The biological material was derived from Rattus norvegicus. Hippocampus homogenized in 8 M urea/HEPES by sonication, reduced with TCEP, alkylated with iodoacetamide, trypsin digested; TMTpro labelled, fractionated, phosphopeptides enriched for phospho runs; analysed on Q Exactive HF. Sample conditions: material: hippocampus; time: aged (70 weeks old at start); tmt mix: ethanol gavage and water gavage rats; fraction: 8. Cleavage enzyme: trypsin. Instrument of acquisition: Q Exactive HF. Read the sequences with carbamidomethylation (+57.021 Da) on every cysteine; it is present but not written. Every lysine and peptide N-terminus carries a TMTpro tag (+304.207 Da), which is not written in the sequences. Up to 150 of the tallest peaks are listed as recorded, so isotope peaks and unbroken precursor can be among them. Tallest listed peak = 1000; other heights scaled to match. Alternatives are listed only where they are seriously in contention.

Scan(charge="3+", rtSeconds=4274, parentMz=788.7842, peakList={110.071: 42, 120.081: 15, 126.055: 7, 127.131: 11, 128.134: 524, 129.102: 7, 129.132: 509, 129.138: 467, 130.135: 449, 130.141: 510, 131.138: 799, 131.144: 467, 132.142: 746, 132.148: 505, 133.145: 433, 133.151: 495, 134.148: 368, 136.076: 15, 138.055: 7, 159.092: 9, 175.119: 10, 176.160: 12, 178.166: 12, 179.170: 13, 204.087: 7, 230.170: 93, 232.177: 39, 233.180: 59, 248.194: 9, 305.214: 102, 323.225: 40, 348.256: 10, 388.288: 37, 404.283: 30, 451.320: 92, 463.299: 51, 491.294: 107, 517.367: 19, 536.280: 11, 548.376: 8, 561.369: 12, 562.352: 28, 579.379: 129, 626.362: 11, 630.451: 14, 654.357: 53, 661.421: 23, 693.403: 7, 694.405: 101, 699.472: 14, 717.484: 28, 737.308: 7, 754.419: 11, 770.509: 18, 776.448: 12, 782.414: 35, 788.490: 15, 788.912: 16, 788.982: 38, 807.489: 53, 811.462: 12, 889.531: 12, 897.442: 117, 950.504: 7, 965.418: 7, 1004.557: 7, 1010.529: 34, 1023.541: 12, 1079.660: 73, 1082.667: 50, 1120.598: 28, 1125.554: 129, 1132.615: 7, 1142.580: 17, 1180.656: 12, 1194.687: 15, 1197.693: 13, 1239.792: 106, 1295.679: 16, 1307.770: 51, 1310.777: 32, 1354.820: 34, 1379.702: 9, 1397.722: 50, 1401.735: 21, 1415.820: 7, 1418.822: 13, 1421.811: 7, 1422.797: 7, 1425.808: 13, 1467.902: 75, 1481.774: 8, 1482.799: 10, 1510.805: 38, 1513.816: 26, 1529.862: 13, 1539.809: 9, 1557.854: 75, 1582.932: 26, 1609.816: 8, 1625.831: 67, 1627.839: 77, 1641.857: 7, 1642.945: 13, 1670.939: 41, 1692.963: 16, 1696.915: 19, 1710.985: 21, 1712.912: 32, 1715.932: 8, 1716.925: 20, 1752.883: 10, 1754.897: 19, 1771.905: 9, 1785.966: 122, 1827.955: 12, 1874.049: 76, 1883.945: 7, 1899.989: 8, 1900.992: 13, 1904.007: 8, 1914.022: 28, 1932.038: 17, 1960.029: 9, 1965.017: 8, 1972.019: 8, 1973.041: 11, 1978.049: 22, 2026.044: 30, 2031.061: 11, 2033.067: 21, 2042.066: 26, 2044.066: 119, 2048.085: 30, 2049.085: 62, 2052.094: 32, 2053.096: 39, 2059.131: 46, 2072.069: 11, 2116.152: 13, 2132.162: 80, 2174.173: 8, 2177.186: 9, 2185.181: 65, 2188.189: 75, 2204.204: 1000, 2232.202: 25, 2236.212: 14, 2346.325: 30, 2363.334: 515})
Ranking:
- WYQDLDKIDQK	0.99
Monoisotopic mass: 2363.3307 Da
Mass error: +0.0 ppm
Matched intensity: 67%
Measured neutral mass: 2363.331 Da
Ion assignments:
451.32: y1+ +K
579.38: y2+ +Q
694.41: y3+ +D
807.49: y4+ +I
1239.79: y5+ +K
1354.82: y6+ +D
1467.90: y7+ +L
1582.93: y8+ +D
1710.99: y9+ +Q
1874.05: y10+ +Y
491.29: b1+ +W
654.36: b2+ +Y
782.41: b3+ +Q
897.44: b4+ +D
1010.53: b5+ +L
1125.55: b6+ +D
1557.85: b7+ +K
1670.94: b8+ +I
1785.97: b9+ +D
1914.02: b10+ +Q
561.37: y2-H2O+
562.35: y2-NH3+
1692.96: y9-H2O+
463.30: a1+
626.36: a2+
754.42: a3+
1529.86: a7+
1642.95: a8+
661.42: internal LDK
776.45: internal DLDK
136.08: immonium Y
159.09: immonium W
305.21: intact tag
127.13: reporter ion
128.13: reporter ion
129.13: reporter ion
129.14: reporter ion
130.14: reporter ion
130.14: reporter ion
131.14: reporter ion
131.14: reporter ion
132.14: reporter ion
132.15: reporter ion
133.15: reporter ion
133.15: reporter ion
134.15: reporter ion